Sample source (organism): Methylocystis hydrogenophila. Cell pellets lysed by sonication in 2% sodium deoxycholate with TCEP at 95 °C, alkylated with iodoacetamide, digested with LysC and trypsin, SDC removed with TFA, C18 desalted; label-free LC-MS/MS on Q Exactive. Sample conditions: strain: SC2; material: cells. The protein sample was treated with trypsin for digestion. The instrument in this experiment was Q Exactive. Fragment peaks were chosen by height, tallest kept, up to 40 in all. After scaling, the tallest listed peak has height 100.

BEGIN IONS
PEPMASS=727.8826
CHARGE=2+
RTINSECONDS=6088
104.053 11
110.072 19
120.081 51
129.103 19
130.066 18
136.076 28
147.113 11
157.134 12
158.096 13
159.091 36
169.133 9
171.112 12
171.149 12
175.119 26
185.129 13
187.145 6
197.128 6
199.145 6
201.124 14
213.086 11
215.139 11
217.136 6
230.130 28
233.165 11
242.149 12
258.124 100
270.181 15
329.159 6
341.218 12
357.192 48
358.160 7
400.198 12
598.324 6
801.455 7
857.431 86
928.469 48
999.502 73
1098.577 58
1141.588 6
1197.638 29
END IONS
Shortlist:
#1 WAVVAAPYFFAGR (confidence 0.99)
Elemental formula: C73H99N17O15
Explained intensity: 74%
Bonds covered: 6 of 12
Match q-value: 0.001
Measured neutral mass: 1453.751 Da
Order taken from the database: W1-A2, P7-G12
Explained peaks: y1+ (175.119), y7+ (857.431), y8+ (928.469), y9+ (999.502), y10+ (1098.577), y11+ (1197.638), b2+ (258.124), b3+ (357.192), a2+ (230.130), int(AV) (171.112), int(VV-CO) (171.149), int(VV) (199.145), int(VAA) (242.149), int(AVV) (270.181), int(AVVA) (341.218), imm F (120.081), imm Y (136.076), imm W (159.091)